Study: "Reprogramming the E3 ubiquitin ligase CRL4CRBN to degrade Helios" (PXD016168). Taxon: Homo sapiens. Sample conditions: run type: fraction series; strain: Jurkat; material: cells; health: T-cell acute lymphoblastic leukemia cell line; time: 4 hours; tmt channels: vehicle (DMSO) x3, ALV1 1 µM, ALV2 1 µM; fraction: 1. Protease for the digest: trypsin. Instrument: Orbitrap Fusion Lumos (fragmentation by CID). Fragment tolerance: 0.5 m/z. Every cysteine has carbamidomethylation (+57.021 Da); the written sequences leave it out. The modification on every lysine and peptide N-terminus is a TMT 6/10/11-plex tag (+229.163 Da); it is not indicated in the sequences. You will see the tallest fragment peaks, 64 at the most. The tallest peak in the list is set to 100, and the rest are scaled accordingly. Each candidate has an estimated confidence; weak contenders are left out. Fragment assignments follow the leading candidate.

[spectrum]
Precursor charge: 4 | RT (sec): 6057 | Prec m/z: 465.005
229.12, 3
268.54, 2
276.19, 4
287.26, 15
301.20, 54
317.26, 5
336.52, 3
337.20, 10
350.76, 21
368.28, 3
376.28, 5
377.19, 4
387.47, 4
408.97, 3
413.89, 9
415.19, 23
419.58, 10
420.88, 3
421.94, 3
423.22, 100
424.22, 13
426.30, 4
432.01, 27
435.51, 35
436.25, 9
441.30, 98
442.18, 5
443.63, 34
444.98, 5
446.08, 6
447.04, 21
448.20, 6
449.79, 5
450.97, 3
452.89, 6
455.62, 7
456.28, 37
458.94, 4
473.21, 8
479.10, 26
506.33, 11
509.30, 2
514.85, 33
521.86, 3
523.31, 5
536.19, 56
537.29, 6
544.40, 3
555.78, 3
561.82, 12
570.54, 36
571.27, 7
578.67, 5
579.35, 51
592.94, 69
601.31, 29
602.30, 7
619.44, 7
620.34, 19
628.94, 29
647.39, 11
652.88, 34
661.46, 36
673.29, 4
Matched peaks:
m/z 276.19: y2
m/z 301.20: b3++ or y7+++
m/z 317.26: b1
m/z 337.20: y5++
m/z 350.76: b4++
m/z 415.19: b5++
m/z 423.22: y3
m/z 424.22: y3 isotope
m/z 436.25: a2
m/z 441.30: b10+++
m/z 443.63: b6++
m/z 479.10: b7++ or b11+++
m/z 514.85: y9++
m/z 536.19: y4
m/z 537.29: y4 isotope
m/z 561.82: b13+++
m/z 579.35: y10++
m/z 592.94: b9++
m/z 601.31: b3
m/z 602.30: b3 isotope
m/z 628.94: y11++
m/z 661.46: b10++
m/z 673.29: y5
Rank 1: SFHVEGALNHIFTR [99%]
Monoisotopic mass: 1855.9896 Da; Explained intensity: 65%; Bond coverage: 10 of 13; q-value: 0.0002; Protein match: Ferredoxin-fold anticodon-binding domain-containing protein 1 (FDXACB1, Q9BRP7); Residues: 183-196